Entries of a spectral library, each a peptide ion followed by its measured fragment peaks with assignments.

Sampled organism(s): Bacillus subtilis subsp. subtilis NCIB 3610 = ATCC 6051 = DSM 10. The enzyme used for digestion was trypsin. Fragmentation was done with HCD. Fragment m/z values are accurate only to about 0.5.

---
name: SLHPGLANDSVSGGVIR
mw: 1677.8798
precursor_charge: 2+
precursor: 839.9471
peaks:
- [201.0, 0.020]
- [227.2, 0.016]
- [229.1, 0.014]
- [230.2, 0.022]
- [234.2, 0.015]
- [235.2, 0.206]
- [237.2, 0.016]
- [240.2, 0.020]
- [247.2, 0.012]
- [251.2, 0.043]
- [252.0, 0.015]
- [257.8, 0.020]
- [258.4, 0.014]
- [263.1, 0.030]
- [268.1, 0.069]
- [271.2, 0.028, "y2-17"]
- [273.1, 0.019]
- [274.1, 0.038]
- [279.1, 0.024]
- [288.0, 0.019]
- [290.2, 0.027]
- [292.3, 0.023]
- [294.1, 0.036]
- [301.1, 0.023]
- [302.1, 0.027]
- [310.1, 0.025, "a3"]
- [311.2, 0.025]
- [320.1, 0.551, "b3-18"]
- [321.1, 0.083]
- [336.6, 0.015]
- [338.1, 1.000, "b3"]
- [339.1, 0.157]
- [371.2, 0.015]
- [376.1, 0.024]
- [387.4, 0.016]
- [406.2, 0.015]
- [408.2, 0.026]
- [414.0, 0.020]
- [415.0, 0.013]
- [426.1, 0.013]
- [433.7, 0.012]
- [435.1, 0.028, "b4"]
- [436.2, 0.038]
- [453.1, 0.021]
- [454.2, 0.019]
- [492.2, 0.029, "b5"]
- [493.1, 0.024]
- [501.1, 0.051, "y5"]
- [512.0, 0.014]
- [512.9, 0.017]
- [520.2, 0.012]
- [521.2, 0.027]
- [523.2, 0.018]
- [551.1, 0.019]
- [560.2, 0.016]
- [568.2, 0.049]
- [571.0, 0.014]
- [577.7, 0.021]
- [586.9, 0.013]
- [588.2, 0.063, "y6"]
- [589.2, 0.031, "y6 isotope"]
- [605.3, 0.075, "b6"]
- [619.5, 0.026]
- [634.2, 0.021]
- [638.0, 0.022]
- [656.3, 0.014]
- [662.5, 0.027]
- [671.5, 0.459, "y14^2"]
- [673.0, 0.024]
- [675.4, 0.013]
- [676.3, 0.057, "b7"]
- [685.0, 0.015]
- [687.3, 0.040, "y7"]
- [724.5, 0.013]
- [730.8, 0.190, "y15-18^2"]
- [731.4, 0.082]
- [736.1, 0.015]
- [740.0, 0.236, "y15^2"]
- [757.0, 0.014]
- [774.4, 0.320, "y8"]
- [775.5, 0.067, "y8 isotope"]
- [807.5, 0.015]
- [813.4, 0.027]
- [823.3, 0.014]
- [831.2, 0.034]
- [886.2, 0.015]
- [889.3, 0.058, "y9"]
- [890.2, 0.038, "y9 isotope"]
- [899.4, 0.020]
- [906.3, 0.016]
- [980.3, 0.015]
- [1003.5, 0.110, "y10"]
- [1004.5, 0.053, "y10 isotope"]
- [1024.9, 0.014]
- [1054.5, 0.022]
- [1074.8, 0.220]
- [1092.5, 0.014]
- [1167.7, 0.018]
- [1187.7, 0.091, "y12"]
- [1188.6, 0.024, "y12 isotope"]
Confidence in the match: 0.99

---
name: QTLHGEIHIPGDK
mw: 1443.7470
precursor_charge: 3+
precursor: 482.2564
peaks:
- [201.1, 0.080]
- [208.5, 0.061]
- [211.2, 0.093]
- [212.1, 0.089]
- [213.0, 0.056]
- [215.1, 0.060]
- [219.2, 0.153]
- [220.1, 0.085]
- [223.1, 0.112]
- [227.2, 0.111]
- [230.1, 0.088, "b2"]
- [234.1, 0.055]
- [235.2, 0.059]
- [240.1, 0.098]
- [244.1, 0.076, "y2-18"]
- [251.2, 0.137]
- [255.1, 0.055]
- [256.0, 0.059]
- [258.1, 0.067]
- [262.1, 0.138, "y2"]
- [263.0, 0.132]
- [264.0, 0.130]
- [270.2, 0.272]
- [288.1, 0.131]
- [311.2, 0.054]
- [319.2, 0.144, "y3"]
- [324.2, 0.082]
- [325.0, 0.107]
- [326.2, 0.053]
- [327.9, 0.084]
- [328.6, 0.057]
- [331.1, 0.053]
- [332.3, 0.056]
- [333.7, 0.091, "y6^2 or b6^2"]
- [353.9, 0.144]
- [359.5, 0.076]
- [368.1, 0.096]
- [369.0, 0.125]
- [370.0, 0.064]
- [375.2, 0.072]
- [377.2, 0.092]
- [383.2, 0.115]
- [388.3, 0.063]
- [390.3, 0.062]
- [393.3, 0.056]
- [397.3, 0.055]
- [398.1, 0.099]
- [401.3, 0.093]
- [409.1, 0.065]
- [411.2, 0.101]
- [416.2, 1.000, "y4"]
- [417.2, 0.147, "y4 isotope"]
- [419.1, 0.070]
- [425.6, 0.102]
- [427.8, 0.072]
- [434.2, 0.071]
- [436.0, 0.464]
- [437.1, 0.154]
- [439.1, 0.060]
- [441.1, 0.141]
- [450.1, 0.414, "b8-18^2 or b8-17^2"]
- [454.2, 0.078]
- [458.8, 0.073, "b8^2"]
- [463.2, 0.090, "b4-17"]
- [464.1, 0.215]
- [465.1, 0.133]
- [470.5, 0.135]
- [473.2, 0.116]
- [474.2, 0.065]
- [476.5, 0.579, "precursor-18^3"]
- [491.5, 0.796]
- [520.2, 0.053]
- [522.1, 0.055]
- [529.3, 0.162, "y5"]
- [540.9, 0.208]
- [550.2, 0.092]
- [551.4, 0.067]
- [552.2, 0.109]
- [555.3, 0.171]
- [556.1, 0.063]
- [605.1, 0.139]
- [606.0, 0.054]
- [648.1, 0.109]
- [649.2, 0.187]
- [650.2, 0.060]
- [666.3, 0.097, "y6 or b6"]
- [687.2, 0.148]
- [706.4, 0.082]
- [718.4, 0.102]
- [719.3, 0.058]
- [737.4, 0.151]
- [761.3, 0.131]
- [762.2, 0.180]
- [763.3, 0.086]
- [779.3, 0.084, "y7 or b7"]
- [780.3, 0.069]
- [830.2, 0.091]
- [847.3, 0.109]
- [850.4, 0.143]
- [899.4, 0.141]
Confidence in the match: 0.99

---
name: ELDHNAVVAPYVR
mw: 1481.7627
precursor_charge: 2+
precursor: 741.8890
peaks:
- [206.9, 0.113]
- [215.2, 0.254, "a2"]
- [225.2, 0.317, "b2-18"]
- [227.1, 0.082]
- [229.0, 0.062]
- [235.1, 0.080]
- [243.1, 0.088, "b2"]
- [248.2, 0.067]
- [249.4, 0.140]
- [252.2, 0.272]
- [253.0, 0.278]
- [257.2, 0.093, "y2-17"]
- [261.1, 0.139]
- [263.0, 0.066]
- [270.1, 0.107]
- [274.3, 0.084, "y2"]
- [277.2, 0.091]
- [280.2, 0.072]
- [284.1, 0.069]
- [285.1, 0.079]
- [288.6, 0.087]
- [305.1, 0.077]
- [318.1, 0.060]
- [323.1, 0.074]
- [332.2, 0.080]
- [342.1, 0.065]
- [348.0, 0.152]
- [356.2, 0.084]
- [360.1, 0.059]
- [367.2, 0.164]
- [368.2, 0.066]
- [369.3, 0.076]
- [377.1, 0.114]
- [384.3, 0.104]
- [385.2, 0.062]
- [394.1, 0.087]
- [421.4, 0.061]
- [422.2, 0.098]
- [431.0, 0.063]
- [437.2, 0.078, "y3"]
- [438.2, 0.116]
- [445.0, 0.082]
- [449.2, 0.271]
- [462.1, 0.075]
- [467.1, 0.193]
- [477.1, 0.320, "b4-18"]
- [480.3, 0.113]
- [482.2, 0.062]
- [492.1, 0.058]
- [495.3, 0.231, "b4"]
- [509.1, 0.068]
- [517.2, 0.218, "y4-17"]
- [534.3, 0.424, "y4"]
- [537.0, 0.062]
- [546.1, 0.058]
- [554.6, 0.062]
- [563.4, 0.521, "y10^2"]
- [581.3, 0.060, "a5"]
- [588.5, 0.109]
- [591.2, 0.244, "b5-18"]
- [594.2, 0.074]
- [595.7, 0.066]
- [605.4, 0.545, "y5"]
- [606.6, 0.133]
- [609.3, 0.169, "b5"]
- [610.2, 0.077, "b5 isotope"]
- [611.3, 0.205]
- [612.2, 0.232]
- [613.2, 0.209]
- [619.2, 0.092]
- [621.0, 0.131, "y11^2"]
- [629.2, 0.071]
- [652.2, 0.065]
- [662.1, 0.143]
- [663.1, 0.145]
- [680.2, 0.196, "b6"]
- [704.3, 0.811, "y6"]
- [705.3, 0.282, "y6 isotope"]
- [711.4, 0.068]
- [713.9, 0.080]
- [715.6, 0.119]
- [724.2, 0.197]
- [725.2, 0.121]
- [733.0, 0.255, "precursor-18^2"]
- [733.8, 0.161]
- [744.2, 0.072]
- [761.5, 0.062]
- [779.3, 0.136, "b7"]
- [798.7, 0.136]
- [803.4, 0.482, "y7"]
- [804.4, 0.117, "y7 isotope"]
- [868.4, 0.090]
- [869.3, 0.166]
- [874.6, 1.000, "y8"]
- [971.5, 0.078, "y9-17"]
- [988.5, 0.986, "y9"]
- [989.5, 0.286, "y9 isotope"]
- [999.5, 0.102]
- [1125.4, 0.067]
- [1126.4, 0.164]
Confidence in the match: 0.99